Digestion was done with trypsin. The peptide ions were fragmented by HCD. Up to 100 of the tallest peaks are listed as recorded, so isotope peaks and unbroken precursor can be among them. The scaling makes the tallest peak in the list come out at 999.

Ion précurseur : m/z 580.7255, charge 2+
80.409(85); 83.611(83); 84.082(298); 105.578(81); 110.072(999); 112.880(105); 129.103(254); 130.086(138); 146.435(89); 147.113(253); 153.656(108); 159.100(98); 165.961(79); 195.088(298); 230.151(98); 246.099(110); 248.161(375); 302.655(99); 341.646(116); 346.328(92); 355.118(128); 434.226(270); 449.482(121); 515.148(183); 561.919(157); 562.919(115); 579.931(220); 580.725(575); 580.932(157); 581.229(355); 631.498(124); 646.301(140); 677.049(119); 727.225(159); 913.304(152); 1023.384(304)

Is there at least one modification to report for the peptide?
Yes, the peptide has carbamidomethylation on C3 and carbamidomethylation on C4.

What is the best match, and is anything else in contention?
HGC[Carbamidomethyl]C[Carbamidomethyl]PDGETK (confident, 99%)

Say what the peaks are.
147.113: y1; 248.161: y2; 434.226: y4; 646.301: y6; 1023.384: y9; 195.088: b2; 355.118: b3; 515.148: b4; 727.225: b6; 913.304: b8; 129.103: y1-H2O; 130.086: y1-NH3; 230.151: y2-H2O; 580.725: precursor 2+; 84.082: imm K-NH3; 110.072: imm H; 581.229: precursor 2+ M+1

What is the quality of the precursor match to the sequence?
m/z (calc) = 580.7266; error = -1.9 ppm.